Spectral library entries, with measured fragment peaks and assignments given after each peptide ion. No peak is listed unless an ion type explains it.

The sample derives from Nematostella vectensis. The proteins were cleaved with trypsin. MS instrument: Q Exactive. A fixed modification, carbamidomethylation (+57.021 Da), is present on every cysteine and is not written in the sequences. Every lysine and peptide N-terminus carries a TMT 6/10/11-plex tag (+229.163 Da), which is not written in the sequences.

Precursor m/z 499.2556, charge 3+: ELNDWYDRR
102.06 5 immonium E
112.09 13 immonium R-NH3
157.11 2 y1-H2O
159.09 44 immonium W
175.12 40 y1
223.63 3 y3++
230.17 20 cleaved tag
305.16 5 y4++
313.21 3 y2-H2O
314.19 10 y2-NH3
331.22 100 y2
359.21 17 b1
429.22 9 y3-NH3
444.30 3 a2
446.24 6 y3
447.20 3 y6-NH3++
472.30 13 b2
569.27 6 y8++
586.34 13 b3
591.30 3 y4-H2O
592.28 18 y4-NH3
684.34 3 b4-NH3
701.37 49 b4
778.36 7 y5-NH3
795.39 60 y5
887.44 4 b5
1007.42 2 y7-NH3
1165.53 5 b7
Certainty: confident, 99%

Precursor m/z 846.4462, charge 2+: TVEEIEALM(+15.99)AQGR
102.06 7 immonium E
112.09 9 immonium R-NH3
158.09 13 y1-NH3
175.12 39 y1
230.17 100 cleaved tag
232.14 5 y2
303.22 10 a1
331.22 34 b1
360.19 5 y3
430.28 13 b2
431.23 10 y4
514.27 10 y5-CH4SO
559.33 19 b3
688.37 24 b4
698.39 16 y7-CH4SO
801.45 10 b5
827.43 8 y8-CH4SO
837.43 7 precursor-H2O++
930.49 32 b6
940.51 11 y9-CH4SO
1001.53 35 b7
1069.56 13 y10-CH4SO
1114.61 14 b8
1198.59 14 y11-CH4SO
1297.66 21 y12-CH4SO
Certainty: confident, 99%

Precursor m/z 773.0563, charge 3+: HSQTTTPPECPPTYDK
102.05 3 immonium E
133.04 8 immonium C(cam)
136.08 1 immonium Y
167.12 4 internal PP-CO
171.11 6 internal TP-CO
181.10 2 internal TP-H2O
195.11 11 internal PP
199.11 9 internal TP
227.10 7 internal PE
230.09 3 internal CP-CO
230.17 18 cleaved tag
258.09 1 internal CP
272.07 1 internal EC-H2O
290.08 6 internal EC
296.16 8 internal TPP
339.23 3 a1
367.23 13 b1
376.27 31 y1
387.13 8 internal PEC
454.26 6 b2
456.19 13 internal CPPT
477.20 1 internal PTYD
484.18 13 internal PPEC
491.30 15 y2
554.32 3 a3
564.31 4 b3-H2O
574.25 4 internal PPTYD
582.32 13 b3
654.36 17 y3
665.35 6 b4-H2O
683.36 8 b4
737.40 2 y4-H2O
755.41 13 y4
766.40 11 b5-H2O
784.41 13 b5
834.45 1 y5-H2O
852.46 46 y5
857.46 9 a6
867.45 26 b6-H2O
885.46 25 b6
931.50 5 y6-H2O
949.52 100 y6
964.50 5 b7-H2O
1091.53 1 y7-H2O
1109.55 5 y7
1180.61 1 a9
1208.61 3 b9
1238.59 1 y8
1335.64 5 y9
1340.64 2 a10
1368.64 2 b10
1432.69 21 y10
Certainty: confident, 99%

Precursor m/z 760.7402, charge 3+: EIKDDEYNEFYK
102.06 3 immonium E
120.08 7 immonium F
136.08 10 immonium Y
230.17 65 cleaved tag
244.09 3 internal NE
278.11 1 internal YN
331.22 8 a1
359.21 19 b1
376.27 35 y1
391.16 2 internal NEF
444.30 3 a2
472.29 11 b2
539.34 30 y2
686.40 29 y3
797.44 3 y4-H2O
801.56 2 a3
815.44 15 y4
829.55 7 b3
912.46 3 y5-NH3
929.49 14 y5
944.58 44 b4
1059.60 100 b5
1092.55 11 y6
1160.65 11 a6
1188.65 37 b6
1203.58 3 y7-H2O
1221.59 17 y7
1323.71 18 a7
1336.62 10 y8
1351.71 15 b7
1437.76 5 a8
1451.64 4 y9
1465.75 28 b8
1566.80 15 a9
1576.78 1 b9-H2O
1594.79 43 b9
1713.87 6 a10
1741.86 16 b10
1808.90 5 y10
1876.93 2 a11
1904.93 5 b11
1921.98 8 y11
Certainty: confident, 99%

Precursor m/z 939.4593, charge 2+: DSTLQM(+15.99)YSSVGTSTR
112.09 11 immonium R-NH3
136.08 15 immonium Y
158.09 19 y1-NH3
175.12 67 y1
230.17 100 cleaved tag
259.14 25 y2-NH3
276.17 11 y2
345.20 85 b1
346.17 15 y3-NH3
404.23 12 a2
432.23 35 b2
447.22 14 y4-NH3
504.24 11 y5-NH3
505.28 17 a3
515.27 11 b3-H2O
521.27 22 y5
533.28 56 b3
618.36 21 a4
620.33 14 y6
646.36 57 b4
707.36 17 y7
746.42 23 a5
774.42 70 b5
794.40 22 y8
857.45 28 b6-CH4SO
921.44 13 b6
957.46 32 y9
1020.52 14 b7-CH4SO
1040.50 59 y10-CH4SO
1107.55 12 b8-CH4SO
1168.56 44 y11-CH4SO
1194.58 17 b9-CH4SO
1281.64 25 y12-CH4SO
1382.69 16 y13-CH4SO
1469.72 60 y14-CH4SO
1584.75 22 b13-H2O
Certainty: confident, 99%

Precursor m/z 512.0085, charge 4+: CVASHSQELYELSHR
101.07 2 immonium Q
102.06 25 immonium E
110.07 38 immonium H
112.09 2 immonium R-NH3
136.08 78 immonium Y
158.09 5 y1-NH3
175.12 33 y1
197.10 3 internal SH-CO
207.09 2 internal SH-H2O
216.10 7 internal SQ
225.10 11 internal SH
230.17 3 cleaved tag
258.11 3 internal QE
265.12 3 internal YE-CO
293.11 3 internal YE
294.17 1 y2-H2O
295.15 4 y2-NH3
312.18 5 y2
320.17 1 internal LSH-H2O
338.18 1 internal LSH
345.14 5 internal SQE
362.21 1 a1
371.19 2 internal QEL
381.20 2 y3-H2O
382.18 4 y3-NH3
390.20 6 b1
399.21 46 y3
458.22 1 internal SQEL
461.27 6 a2
482.20 2 internal HSQE
489.27 7 b2
494.28 3 y4-H2O
560.30 9 b3
619.34 1 a4
623.32 9 y5-H2O
629.33 4 b4-H2O
641.33 22 y5
647.34 15 b4
756.40 11 a5
766.38 5 b5-H2O
784.39 21 b5
804.40 11 y6
843.43 5 a6
853.42 12 b6-H2O
871.43 22 b6
917.48 2 y7
971.49 8 a7
981.47 26 b7-H2O
999.49 30 b7
1046.52 1 y8
1100.53 19 a8
1110.52 13 b8-H2O
1128.53 100 b8
1213.62 6 a9
1223.60 5 b9-H2O
1241.61 28 b9
1376.68 2 a10
1404.67 4 b10
1533.71 2 b11
Certainty: confident, 99%